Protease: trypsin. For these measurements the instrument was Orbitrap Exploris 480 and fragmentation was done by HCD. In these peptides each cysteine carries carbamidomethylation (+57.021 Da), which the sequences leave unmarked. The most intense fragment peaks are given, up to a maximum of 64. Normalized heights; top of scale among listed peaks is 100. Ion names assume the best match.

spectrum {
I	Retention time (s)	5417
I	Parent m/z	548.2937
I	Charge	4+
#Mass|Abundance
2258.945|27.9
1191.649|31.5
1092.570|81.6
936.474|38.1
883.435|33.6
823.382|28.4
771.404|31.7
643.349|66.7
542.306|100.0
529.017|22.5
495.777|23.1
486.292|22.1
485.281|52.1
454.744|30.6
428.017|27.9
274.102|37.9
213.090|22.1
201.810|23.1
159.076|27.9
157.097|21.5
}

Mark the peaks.
157.10: internal VG
159.08: b(2)
274.10: b(3)
485.28: y(4)
542.31: y(5)
643.35: y(6)
771.40: y(7)
823.38: b(8)
883.44: y(8)-NH3
936.47: b(9)
1092.57: b(11)
1191.65: b(12)

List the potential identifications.
TGDILGHELVGVVEQTGPNVR
Probability: 0.99
Not ruled out: none found

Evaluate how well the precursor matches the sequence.
The theoretical m/z is 548.2933, which gives an error of +0.8 ppm.